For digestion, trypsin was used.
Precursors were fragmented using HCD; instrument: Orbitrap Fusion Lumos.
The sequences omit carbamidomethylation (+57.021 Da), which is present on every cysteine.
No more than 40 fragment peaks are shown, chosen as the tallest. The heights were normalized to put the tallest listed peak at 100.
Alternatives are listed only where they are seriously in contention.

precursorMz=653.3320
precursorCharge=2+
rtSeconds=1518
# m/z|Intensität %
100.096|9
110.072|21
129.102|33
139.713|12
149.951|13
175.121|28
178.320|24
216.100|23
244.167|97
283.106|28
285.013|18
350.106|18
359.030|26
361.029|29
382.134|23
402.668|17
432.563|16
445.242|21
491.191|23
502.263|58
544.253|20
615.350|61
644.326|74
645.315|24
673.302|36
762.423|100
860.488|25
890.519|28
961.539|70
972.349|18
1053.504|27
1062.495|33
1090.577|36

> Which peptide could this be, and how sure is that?
EGNDKFLGSNPK (0.99)

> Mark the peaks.
129.102: y1-18
244.167: y2
283.106: b3-18
445.242: y4
502.263: y5
615.350: y6
644.326: parent-18(2+)
673.302: b6-18
762.423: y7
890.519: y8
1062.495: b10

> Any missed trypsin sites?
missed=1; after K5.

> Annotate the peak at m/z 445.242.
m/z 445.242 is labelled y4, which refers to the last 4 residues (SNPK), charge 1+.

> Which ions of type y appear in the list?
y2, y4, y5, y6, y7 and y8.